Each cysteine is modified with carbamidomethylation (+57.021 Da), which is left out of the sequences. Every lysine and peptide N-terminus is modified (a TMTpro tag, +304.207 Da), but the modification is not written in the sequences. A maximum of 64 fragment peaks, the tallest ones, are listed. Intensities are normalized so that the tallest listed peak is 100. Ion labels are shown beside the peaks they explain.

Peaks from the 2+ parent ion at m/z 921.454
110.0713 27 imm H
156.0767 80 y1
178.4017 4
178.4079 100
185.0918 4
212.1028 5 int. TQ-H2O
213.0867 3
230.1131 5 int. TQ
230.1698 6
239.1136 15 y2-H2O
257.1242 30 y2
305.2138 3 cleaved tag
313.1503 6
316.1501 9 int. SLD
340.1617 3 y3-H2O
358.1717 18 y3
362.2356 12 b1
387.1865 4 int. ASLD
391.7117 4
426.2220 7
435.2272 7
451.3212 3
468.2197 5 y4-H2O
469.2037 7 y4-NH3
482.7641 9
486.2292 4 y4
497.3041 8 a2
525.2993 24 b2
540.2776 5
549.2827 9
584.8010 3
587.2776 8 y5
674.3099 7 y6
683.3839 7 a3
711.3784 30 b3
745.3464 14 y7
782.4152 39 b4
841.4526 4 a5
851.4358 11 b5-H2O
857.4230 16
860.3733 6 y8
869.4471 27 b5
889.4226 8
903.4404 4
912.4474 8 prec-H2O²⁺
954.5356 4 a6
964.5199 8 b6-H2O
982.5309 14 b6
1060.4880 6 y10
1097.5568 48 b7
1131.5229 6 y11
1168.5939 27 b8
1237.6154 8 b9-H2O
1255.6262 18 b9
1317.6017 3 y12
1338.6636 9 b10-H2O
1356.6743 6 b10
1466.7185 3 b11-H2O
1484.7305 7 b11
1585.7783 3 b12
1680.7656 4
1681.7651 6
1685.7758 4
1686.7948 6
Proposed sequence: GYWASLDASTQTTH (prob. 99%)
Monoisotopic mass: 1840.8916 Da; Bond coverage: 13 of 13; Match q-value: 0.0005; Species: Homo sapiens; Observed mass: 1840.893 Da; Order not shown by the fragments: none

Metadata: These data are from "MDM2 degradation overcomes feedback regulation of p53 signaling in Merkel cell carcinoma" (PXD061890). Sample organism: Homo sapiens. Enzyme: trypsin. Which instrument and fragmentation? Orbitrap Fusion Lumos and HCD.